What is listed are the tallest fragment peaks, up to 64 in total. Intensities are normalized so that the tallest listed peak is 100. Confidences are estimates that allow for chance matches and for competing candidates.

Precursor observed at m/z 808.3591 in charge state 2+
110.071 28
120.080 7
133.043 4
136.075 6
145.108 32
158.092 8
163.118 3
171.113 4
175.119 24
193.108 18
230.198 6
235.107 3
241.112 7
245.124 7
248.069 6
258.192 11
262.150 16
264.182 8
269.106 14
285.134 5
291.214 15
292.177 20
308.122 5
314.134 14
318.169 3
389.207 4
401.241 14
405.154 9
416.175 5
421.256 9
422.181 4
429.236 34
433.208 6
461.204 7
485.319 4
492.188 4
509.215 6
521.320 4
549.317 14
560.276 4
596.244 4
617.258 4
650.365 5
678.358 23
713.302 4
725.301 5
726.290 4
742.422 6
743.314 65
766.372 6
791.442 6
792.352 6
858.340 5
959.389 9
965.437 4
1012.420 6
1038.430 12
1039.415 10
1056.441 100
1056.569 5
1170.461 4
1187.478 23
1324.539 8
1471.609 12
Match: (itraq4)-FHMPTDFSSC(cam)SR
How sure: 99%
Other contenders: none found
PTMs: an iTRAQ 4-plex tag on the N-terminus and carbamidomethylation on C10 | Elemental formula: C66[13C]3H102N19[15N]O21S2 | Cleavages seen: 11 of 11 | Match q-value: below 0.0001
Interpreted peaks:
| m/z | ion |
|---|---|
| 110.071 | imm(H) |
| 120.080 | imm(F) |
| 133.043 | imm(C(cam)) |
| 145.108 | intact tag |
| 158.092 | y1-NH3 |
| 175.119 | y1 |
| 235.107 | FS internal |
| 241.112 | HM-CO internal |
| 245.124 | y2-NH3 |
| 248.069 | SC(cam) internal |
| 262.150 | y2 |
| 264.182 | a1 |
| 269.106 | HM internal |
| 292.177 | b1 |
| 314.134 | PTD internal |
| 401.241 | a2 |
| 405.154 | y3-NH3 |
| 422.181 | y3 |
| 429.236 | b2 |
| 461.204 | PTDF internal |
| 492.188 | y4-NH3 |
| 509.215 | y4 |
| 560.276 | b3 |
| 596.244 | y5 |
| 725.301 | y6-H2O |
| 726.290 | y6-NH3 |
| 743.314 | y6 |
| 858.340 | y7 |
| 959.389 | y8 |
| 1038.430 | y9-H2O |
| 1039.415 | y9-NH3 |
| 1056.441 | y9 |
| 1170.461 | y10-NH3 |
| 1187.478 | y10 |
| 1324.539 | y11 |

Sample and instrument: The sample was sourced from Mus musculus. Recorded for this sample: material: sperm; itraq mix: Cmtm4 knockout and wild type. Proteolytic enzyme: trypsin. MS/MS acquired on Q Exactive.